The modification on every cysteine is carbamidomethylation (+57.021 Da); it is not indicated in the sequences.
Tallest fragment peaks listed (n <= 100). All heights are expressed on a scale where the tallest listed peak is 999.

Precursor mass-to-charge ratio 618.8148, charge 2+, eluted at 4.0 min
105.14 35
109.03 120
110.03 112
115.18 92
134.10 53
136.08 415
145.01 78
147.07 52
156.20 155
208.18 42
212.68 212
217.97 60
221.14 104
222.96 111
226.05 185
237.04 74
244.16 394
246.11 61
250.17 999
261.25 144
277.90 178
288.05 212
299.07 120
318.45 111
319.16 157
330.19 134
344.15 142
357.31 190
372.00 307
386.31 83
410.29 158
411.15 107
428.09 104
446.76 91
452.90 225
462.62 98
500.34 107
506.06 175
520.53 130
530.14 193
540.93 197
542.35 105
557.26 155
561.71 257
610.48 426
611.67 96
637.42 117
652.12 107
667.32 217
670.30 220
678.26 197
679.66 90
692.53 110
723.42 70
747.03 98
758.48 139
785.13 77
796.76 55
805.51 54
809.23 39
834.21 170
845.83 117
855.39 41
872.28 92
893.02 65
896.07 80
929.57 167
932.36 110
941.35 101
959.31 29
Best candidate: NYSSDLGKQPK
Reliability: 99%
Other possibilities: -
Modifications: none
Measured neutral mass: 1235.615 Da
Interpreted peaks:
- Imm-Y, 136.08
- y1, 147.07
- y2-H2O, 226.05
- y2, 244.16
- a2, 250.17
- b2, 277.90
- y3, 372.00
- y4, 500.34
- y5, 557.26
- y10²⁺, 561.71
- y6, 670.30
- y8-NH3, 855.39
- y8, 872.28
- y9, 959.31

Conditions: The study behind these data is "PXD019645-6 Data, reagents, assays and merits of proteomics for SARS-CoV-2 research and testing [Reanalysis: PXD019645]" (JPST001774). Proteins were proteolysed with trypsin. Instrument for these spectra: Orbitrap Fusion Lumos. Fragment m/z values are accurate only to about 0.5.